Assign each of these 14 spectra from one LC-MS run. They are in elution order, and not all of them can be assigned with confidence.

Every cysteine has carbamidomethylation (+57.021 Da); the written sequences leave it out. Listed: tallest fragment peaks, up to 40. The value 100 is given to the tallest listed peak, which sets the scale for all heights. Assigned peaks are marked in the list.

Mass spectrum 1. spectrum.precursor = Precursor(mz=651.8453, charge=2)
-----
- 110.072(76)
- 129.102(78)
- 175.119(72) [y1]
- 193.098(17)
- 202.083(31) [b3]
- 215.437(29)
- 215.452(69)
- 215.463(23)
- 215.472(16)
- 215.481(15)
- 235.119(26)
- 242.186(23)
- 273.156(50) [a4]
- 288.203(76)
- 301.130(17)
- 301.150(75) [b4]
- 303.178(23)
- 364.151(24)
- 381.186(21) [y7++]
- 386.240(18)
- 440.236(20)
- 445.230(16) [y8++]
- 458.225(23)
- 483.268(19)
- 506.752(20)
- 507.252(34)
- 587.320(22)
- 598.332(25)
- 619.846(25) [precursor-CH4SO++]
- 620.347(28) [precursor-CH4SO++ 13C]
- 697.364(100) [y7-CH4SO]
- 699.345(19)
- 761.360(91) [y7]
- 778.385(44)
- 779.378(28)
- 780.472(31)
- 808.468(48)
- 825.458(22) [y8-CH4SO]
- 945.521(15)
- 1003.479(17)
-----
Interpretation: SGGVIKPPAM[Oxidation]SSR 90%
Calculated mass: 1301.6762 Da | Backbone bonds with an ion: 5 of 12

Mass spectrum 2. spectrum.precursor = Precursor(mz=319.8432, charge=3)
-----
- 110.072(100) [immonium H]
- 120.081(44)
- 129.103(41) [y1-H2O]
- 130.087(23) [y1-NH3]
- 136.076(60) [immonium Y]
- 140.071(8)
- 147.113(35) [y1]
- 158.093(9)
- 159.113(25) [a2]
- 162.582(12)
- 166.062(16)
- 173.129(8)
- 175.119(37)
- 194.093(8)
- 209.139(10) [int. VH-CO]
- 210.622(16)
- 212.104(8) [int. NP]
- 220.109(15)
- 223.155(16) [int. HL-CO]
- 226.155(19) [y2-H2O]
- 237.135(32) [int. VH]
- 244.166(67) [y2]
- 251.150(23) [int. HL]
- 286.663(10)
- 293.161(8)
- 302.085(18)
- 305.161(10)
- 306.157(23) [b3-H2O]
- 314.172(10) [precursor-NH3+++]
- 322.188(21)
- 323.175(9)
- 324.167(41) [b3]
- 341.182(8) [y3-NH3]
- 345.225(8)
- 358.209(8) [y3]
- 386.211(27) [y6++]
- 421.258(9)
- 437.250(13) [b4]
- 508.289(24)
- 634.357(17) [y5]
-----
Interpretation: SVHLYNPK 99%
Calculated mass: 956.5080 Da | Backbone bonds with an ion: 6 of 7

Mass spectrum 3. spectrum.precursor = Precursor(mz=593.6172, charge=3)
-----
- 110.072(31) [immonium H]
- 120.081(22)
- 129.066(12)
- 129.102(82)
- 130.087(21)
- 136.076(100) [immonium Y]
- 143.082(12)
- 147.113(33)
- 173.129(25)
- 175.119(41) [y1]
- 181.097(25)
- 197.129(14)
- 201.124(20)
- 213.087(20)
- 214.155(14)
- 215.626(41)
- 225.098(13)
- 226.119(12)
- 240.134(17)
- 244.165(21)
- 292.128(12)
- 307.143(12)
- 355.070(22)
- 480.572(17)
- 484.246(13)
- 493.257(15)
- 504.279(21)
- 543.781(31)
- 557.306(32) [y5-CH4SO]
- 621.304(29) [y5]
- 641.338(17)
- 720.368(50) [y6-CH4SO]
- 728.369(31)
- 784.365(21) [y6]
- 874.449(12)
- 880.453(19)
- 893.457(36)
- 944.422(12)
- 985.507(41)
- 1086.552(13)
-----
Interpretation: STSHKPDEIYGM[Oxidation]IER 60%

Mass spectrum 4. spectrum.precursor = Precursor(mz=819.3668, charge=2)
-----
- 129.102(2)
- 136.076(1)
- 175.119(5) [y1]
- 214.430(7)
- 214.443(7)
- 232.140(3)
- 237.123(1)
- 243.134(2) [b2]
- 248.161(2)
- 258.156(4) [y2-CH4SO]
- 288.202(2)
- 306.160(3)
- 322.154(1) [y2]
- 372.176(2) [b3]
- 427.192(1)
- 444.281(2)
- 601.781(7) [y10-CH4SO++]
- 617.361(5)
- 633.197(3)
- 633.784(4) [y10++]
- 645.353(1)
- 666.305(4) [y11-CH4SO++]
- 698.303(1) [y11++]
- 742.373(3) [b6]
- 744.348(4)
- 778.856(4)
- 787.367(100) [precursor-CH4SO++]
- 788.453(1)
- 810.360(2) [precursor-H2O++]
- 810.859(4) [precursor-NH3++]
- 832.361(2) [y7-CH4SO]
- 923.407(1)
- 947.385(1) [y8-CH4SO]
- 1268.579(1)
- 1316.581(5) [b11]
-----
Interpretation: IEEVRDAMENEM[Oxidation]R 75% / IEEVRDAM[Oxidation]ENEMR 15%

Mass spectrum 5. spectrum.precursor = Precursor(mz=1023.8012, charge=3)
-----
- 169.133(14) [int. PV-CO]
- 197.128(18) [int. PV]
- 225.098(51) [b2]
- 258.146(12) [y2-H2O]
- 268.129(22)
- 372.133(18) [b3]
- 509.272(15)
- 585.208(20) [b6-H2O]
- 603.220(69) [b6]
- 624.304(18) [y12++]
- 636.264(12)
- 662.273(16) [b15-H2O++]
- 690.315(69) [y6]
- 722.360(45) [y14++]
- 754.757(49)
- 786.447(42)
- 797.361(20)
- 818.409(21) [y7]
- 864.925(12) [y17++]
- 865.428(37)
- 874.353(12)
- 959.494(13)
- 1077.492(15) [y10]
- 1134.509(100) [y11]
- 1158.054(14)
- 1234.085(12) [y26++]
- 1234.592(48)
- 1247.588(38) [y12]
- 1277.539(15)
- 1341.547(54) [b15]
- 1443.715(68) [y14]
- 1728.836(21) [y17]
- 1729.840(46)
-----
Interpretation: SHM[Oxidation]SGSPGPGGSNTAPSTPVIGGSDKPGMEEK 90%
Calculated mass: 3068.3815 Da | Backbone bonds with an ion: 10 of 31

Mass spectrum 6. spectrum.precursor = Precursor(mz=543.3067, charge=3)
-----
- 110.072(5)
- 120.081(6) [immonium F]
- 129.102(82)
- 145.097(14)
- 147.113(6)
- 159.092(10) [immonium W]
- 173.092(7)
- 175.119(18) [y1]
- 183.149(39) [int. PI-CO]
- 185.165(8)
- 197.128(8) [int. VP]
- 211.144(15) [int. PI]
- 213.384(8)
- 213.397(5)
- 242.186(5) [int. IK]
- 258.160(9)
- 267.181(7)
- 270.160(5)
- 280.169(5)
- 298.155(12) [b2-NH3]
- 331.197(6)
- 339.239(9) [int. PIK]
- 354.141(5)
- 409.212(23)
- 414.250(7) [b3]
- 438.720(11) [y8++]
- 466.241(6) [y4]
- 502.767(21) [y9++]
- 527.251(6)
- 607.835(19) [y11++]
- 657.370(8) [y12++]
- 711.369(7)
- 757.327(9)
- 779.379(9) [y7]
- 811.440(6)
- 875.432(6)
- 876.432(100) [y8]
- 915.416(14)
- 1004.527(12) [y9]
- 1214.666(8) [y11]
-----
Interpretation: KWVPIKPGQQGFSR 99%
Calculated mass: 1626.8994 Da | Backbone bonds with an ion: 7 of 13

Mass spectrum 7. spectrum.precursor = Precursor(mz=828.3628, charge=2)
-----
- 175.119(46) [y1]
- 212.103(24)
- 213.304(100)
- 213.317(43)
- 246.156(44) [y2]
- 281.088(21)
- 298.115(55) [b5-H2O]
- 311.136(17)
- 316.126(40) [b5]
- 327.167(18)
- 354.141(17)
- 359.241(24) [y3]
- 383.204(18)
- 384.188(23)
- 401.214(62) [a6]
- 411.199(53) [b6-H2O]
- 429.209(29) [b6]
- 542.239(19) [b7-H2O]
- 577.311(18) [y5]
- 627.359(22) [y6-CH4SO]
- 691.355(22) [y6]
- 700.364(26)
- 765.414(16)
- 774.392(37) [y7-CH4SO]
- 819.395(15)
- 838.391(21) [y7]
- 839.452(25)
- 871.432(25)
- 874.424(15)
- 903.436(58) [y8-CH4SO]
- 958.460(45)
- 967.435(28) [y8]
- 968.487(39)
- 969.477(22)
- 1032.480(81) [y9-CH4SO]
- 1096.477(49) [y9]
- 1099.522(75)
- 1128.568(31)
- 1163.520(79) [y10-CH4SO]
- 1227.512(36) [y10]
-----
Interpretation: SGGGGLMEEM[Oxidation]NAM[Oxidation]LAR 99%
Calculated mass: 1654.7113 Da | Backbone bonds with an ion: 10 of 15
Probable co-eluting peptide: TSPNEGLSGNPADLER, charge 2, m/z 828.90; its peaks: 700.364 is y6, 871.432 is y8, 958.460 is y9, 1128.568 is y11

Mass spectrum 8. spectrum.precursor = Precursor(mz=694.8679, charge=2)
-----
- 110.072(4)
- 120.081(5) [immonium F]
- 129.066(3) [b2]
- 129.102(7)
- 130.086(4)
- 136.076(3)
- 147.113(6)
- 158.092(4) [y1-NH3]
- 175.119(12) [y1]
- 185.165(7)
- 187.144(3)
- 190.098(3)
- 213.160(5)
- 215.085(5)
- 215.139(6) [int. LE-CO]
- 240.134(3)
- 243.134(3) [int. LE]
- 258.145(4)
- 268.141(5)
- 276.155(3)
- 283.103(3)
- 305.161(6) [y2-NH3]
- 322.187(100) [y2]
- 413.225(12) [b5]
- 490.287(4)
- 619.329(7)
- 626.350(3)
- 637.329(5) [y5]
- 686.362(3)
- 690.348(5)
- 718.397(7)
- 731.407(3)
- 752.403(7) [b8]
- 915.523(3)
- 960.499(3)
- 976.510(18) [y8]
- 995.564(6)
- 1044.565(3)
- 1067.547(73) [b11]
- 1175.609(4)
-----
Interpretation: GAAGRPLELSDFR 90%
Calculated mass: 1387.7208 Da | Backbone bonds with an ion: 5 of 12

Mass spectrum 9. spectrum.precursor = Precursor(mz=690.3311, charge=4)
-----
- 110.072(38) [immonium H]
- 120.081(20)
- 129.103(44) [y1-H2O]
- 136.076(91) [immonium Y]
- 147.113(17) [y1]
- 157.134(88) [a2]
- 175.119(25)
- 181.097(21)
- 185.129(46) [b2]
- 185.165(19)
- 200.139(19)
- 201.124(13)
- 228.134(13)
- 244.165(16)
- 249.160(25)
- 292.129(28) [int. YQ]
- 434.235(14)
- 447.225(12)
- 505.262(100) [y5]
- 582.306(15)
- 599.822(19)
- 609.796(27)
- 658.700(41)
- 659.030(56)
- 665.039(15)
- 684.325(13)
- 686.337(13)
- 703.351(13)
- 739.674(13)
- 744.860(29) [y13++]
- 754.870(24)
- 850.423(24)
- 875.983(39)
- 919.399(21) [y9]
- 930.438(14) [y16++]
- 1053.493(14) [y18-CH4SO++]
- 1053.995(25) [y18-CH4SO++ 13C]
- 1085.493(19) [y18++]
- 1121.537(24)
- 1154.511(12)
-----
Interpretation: AIIYQYM[Oxidation]EEIYHRIPDSDPSSSK 90%
Calculated mass: 2757.2956 Da | Backbone bonds with an ion: 7 of 22

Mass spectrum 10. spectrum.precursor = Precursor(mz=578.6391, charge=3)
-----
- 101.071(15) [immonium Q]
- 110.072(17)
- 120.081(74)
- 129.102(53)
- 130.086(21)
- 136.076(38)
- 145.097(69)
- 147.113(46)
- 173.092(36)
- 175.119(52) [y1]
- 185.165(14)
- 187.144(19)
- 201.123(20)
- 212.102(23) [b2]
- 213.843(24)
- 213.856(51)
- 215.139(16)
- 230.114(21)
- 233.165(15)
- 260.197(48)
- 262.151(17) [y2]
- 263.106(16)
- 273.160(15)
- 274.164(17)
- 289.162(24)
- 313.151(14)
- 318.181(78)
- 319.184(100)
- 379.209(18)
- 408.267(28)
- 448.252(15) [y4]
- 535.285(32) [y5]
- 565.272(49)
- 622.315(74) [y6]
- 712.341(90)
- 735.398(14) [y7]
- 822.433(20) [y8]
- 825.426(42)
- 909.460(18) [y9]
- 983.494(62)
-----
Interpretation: NPALQTSLSSLSSSVSR 99%
Calculated mass: 1732.8955 Da | Backbone bonds with an ion: 9 of 16
Probable co-eluting peptide: TAGTLFGEGFR, charge 2, m/z 578.29; its peaks: 173.092 is b2, 230.114 is b3, 379.209 is y3, 565.272 is y5, 712.341 is y6, 825.426 is y7, 983.494 is y9

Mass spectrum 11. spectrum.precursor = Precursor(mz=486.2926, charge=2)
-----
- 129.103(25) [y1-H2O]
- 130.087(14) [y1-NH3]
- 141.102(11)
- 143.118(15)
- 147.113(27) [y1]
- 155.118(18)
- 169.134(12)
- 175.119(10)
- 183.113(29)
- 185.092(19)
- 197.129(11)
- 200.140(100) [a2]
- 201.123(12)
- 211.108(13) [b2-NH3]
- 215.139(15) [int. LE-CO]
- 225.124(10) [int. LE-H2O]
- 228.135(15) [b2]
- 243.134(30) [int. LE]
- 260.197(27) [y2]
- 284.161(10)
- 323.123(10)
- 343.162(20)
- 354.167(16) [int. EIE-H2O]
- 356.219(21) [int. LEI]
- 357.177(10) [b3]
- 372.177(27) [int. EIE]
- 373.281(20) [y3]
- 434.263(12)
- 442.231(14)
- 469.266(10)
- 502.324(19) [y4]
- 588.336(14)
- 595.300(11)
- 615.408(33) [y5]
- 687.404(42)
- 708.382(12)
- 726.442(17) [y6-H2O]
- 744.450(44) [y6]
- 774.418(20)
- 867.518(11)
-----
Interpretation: NLEIELLK 99%
Calculated mass: 970.5699 Da | Backbone bonds with an ion: 6 of 7

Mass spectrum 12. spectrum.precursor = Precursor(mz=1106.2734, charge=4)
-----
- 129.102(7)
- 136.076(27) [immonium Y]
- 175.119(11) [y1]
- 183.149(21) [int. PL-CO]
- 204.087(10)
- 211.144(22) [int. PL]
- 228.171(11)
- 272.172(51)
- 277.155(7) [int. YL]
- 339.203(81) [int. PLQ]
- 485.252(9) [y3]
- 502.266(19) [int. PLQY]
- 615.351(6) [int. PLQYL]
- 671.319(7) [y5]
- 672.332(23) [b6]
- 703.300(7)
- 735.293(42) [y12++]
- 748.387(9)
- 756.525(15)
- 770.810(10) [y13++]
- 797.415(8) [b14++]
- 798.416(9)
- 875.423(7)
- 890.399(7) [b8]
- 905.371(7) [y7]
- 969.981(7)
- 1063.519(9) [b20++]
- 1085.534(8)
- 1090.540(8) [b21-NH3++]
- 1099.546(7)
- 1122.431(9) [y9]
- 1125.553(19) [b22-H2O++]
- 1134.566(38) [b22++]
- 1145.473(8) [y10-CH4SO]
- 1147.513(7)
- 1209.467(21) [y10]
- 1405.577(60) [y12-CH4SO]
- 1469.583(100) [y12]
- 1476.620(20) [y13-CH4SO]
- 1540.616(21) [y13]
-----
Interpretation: RLTDADAM[Oxidation]KYTIVVSATASDAAPLQYLAPYSGCSM[Oxidation]GEYFR 90%
Calculated mass: 4421.0654 Da | Backbone bonds with an ion: 13 of 39

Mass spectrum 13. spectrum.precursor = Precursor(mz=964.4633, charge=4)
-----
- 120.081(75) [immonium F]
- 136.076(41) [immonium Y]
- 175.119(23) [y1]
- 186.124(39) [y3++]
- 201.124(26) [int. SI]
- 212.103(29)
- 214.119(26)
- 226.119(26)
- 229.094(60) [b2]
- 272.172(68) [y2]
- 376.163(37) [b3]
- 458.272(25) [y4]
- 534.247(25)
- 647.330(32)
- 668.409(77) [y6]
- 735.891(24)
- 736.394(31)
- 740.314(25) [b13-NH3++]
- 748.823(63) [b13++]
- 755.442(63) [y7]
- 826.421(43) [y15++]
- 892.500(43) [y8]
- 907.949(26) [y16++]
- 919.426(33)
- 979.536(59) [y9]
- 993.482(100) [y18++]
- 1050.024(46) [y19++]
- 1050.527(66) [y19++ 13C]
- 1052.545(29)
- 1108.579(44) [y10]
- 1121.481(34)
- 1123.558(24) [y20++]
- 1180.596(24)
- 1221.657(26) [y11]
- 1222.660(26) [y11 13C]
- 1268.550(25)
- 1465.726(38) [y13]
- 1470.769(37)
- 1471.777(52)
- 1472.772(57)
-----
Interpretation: NNFSDGFRQDSIDLFLGNYSVDELESHSPLSVPR 99%
Calculated mass: 3853.8184 Da | Backbone bonds with an ion: 19 of 33

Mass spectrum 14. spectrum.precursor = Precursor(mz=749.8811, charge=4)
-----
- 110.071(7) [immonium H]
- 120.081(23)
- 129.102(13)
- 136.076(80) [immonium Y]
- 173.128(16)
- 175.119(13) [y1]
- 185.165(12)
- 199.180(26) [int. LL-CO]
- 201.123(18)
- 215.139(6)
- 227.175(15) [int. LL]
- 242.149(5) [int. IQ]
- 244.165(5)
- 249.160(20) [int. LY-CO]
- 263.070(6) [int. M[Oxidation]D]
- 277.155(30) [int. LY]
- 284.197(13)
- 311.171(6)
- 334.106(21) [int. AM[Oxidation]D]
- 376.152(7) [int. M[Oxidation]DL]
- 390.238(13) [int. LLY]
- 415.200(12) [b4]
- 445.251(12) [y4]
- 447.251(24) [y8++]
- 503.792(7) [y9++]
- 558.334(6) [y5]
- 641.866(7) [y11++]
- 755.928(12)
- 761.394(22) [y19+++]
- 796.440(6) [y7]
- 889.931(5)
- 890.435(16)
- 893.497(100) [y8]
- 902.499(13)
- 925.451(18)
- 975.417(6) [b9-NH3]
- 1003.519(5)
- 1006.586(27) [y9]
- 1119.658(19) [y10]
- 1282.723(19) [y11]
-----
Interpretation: GPLM[Oxidation]VNSNYYAM[Oxidation]DLLYILPTHIQAAR 90%
Calculated mass: 2995.4936 Da | Backbone bonds with an ion: 10 of 25

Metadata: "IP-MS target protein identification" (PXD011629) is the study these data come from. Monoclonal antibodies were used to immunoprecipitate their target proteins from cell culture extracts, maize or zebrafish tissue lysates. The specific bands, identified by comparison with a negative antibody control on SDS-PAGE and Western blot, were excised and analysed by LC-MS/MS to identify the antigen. The sample: material: SDS-PAGE gel band of immunoprecipitate; treatment: immunoprecipitation with monoclonal antibody; extract: antibody pull-down, in-gel digest. Digestion: trypsin. Fragmentation: HCD.